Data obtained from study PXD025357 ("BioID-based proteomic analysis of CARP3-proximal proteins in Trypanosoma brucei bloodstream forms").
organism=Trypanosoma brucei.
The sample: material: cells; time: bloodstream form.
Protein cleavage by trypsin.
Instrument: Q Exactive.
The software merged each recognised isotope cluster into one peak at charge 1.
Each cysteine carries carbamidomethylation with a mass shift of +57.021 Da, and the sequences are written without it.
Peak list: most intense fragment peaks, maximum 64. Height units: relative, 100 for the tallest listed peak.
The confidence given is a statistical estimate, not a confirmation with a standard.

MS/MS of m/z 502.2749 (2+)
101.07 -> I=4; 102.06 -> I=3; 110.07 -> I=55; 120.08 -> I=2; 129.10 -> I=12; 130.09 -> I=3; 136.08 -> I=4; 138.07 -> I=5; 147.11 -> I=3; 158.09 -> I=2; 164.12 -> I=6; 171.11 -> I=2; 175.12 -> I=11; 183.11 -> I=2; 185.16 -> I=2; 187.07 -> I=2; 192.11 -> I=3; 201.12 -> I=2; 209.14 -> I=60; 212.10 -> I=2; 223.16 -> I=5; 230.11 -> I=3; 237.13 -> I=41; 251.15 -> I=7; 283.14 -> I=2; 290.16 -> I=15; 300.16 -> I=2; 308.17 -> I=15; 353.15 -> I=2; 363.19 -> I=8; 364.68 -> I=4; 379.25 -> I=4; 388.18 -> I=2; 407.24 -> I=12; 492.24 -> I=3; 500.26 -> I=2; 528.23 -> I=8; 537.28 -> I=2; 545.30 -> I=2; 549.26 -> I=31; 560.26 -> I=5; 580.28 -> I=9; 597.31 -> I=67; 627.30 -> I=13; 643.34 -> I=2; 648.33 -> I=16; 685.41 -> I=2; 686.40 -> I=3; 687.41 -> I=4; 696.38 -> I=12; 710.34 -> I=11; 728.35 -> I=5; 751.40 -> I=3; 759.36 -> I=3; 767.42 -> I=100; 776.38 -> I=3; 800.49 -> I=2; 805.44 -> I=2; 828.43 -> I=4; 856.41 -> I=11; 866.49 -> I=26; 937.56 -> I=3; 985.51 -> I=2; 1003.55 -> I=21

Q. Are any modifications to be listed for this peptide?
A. None to report.

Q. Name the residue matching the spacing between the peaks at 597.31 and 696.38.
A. Observed 99.07, residue mass 99.07, matched to valine (V).

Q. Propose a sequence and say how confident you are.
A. HVAVPGGPNR, probability 99%

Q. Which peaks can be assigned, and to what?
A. 175.12 y1, 500.26 y5, 597.31 y6, 696.38 y7, 767.42 y8, 866.49 y9, 237.13 b2, 308.17 b3, 407.24 b4, 158.09 y1-NH3, 580.28 y6-NH3, 290.16 b3-H2O, 209.14 a2, 379.25 a4, 1003.55 parent, 171.11 internal VA, 212.10 internal PN, 110.07 Imm-H

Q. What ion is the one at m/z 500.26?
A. The annotation at m/z 500.26 is y5, which stands for the last 5 residues (GGPNR), charge 1+.

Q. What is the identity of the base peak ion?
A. The ion y8 accounts for m/z 767.42: the last 8 residues (AVPGGPNR), charge 1+.

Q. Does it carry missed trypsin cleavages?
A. The peptide contains none.

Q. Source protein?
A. Acetyl-CoA carboxylase, putative (Tb08.10K10.720, Q57YR7), residues 87 to 96.